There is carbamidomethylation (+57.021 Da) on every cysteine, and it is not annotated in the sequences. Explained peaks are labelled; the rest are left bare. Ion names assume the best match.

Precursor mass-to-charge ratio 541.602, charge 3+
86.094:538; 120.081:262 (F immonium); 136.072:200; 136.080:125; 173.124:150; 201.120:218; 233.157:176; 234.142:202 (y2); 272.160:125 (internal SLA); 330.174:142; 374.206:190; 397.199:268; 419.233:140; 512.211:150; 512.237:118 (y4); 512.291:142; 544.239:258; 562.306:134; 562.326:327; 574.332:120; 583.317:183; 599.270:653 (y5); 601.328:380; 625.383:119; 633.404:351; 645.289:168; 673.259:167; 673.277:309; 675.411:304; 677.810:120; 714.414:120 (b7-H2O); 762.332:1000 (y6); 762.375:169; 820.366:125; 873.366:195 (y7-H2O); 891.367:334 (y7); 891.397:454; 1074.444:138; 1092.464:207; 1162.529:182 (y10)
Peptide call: FISLASLEYSDYSK (fairly confident, 90%)
Modified residues: none
Formula: C75H111N15O25
Cleavages seen: 6 of 13
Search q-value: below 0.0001
Protein: Translation initiation factor eIF2B subunit alpha (EIF2B1, Q14232)
Protein positions: 75-88
Protein's organism: Homo sapiens
Observed mass: 1621.784 Da
Order not shown by the fragments: F1-L4, A5-L7, D11-Y12, S13-K14

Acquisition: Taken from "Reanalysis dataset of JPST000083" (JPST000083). The sample comes from Homo sapiens. Experimental condition: strain: 414C2 induced pluripotent stem cell line; material: cells. Peptides were generated by digestion with trypsin. Measured on TripleTOF 5600.